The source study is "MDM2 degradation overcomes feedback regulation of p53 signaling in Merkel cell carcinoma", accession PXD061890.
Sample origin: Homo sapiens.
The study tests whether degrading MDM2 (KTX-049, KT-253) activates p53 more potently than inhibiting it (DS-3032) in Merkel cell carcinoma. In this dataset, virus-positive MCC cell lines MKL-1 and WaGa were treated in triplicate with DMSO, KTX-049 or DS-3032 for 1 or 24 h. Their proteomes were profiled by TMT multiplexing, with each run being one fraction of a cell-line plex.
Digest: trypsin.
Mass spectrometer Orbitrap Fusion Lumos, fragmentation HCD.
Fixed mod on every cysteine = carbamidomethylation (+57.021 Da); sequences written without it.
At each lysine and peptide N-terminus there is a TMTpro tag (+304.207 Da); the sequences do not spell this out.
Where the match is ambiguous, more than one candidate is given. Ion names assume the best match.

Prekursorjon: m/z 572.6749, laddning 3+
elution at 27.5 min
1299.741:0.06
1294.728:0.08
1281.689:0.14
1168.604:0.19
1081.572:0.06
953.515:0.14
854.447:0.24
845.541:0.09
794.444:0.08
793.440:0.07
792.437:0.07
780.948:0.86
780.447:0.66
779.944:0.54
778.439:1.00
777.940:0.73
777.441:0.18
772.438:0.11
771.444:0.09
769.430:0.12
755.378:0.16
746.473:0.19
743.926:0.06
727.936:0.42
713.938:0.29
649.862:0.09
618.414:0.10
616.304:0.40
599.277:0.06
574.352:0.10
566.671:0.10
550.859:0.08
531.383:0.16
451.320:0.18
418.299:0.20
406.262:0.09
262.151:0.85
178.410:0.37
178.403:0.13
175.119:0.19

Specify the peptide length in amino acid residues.
Residues: 12.

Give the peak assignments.
- 262.15: y2
- 727.94: b10^2+
- 616.30: y5
- 854.45: y7-17
- 418.30: b1
- 175.12: y1
- 746.47: b4
- 1168.60: y10-17
- 531.38: b2
- 755.38: y6-17
- 953.52: y8-17
- 1281.69: y11-17
- 566.67: precursor-18^3+
- 618.41: b3
- 649.86: y11^2+
- 845.54: b5
- 550.86: b7^2+
- 1081.57: y9-17
- 599.28: y5-17

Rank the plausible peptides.
LLSQVVRPQESR [very high, 99%]

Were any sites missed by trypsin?
Missed cleavages: none.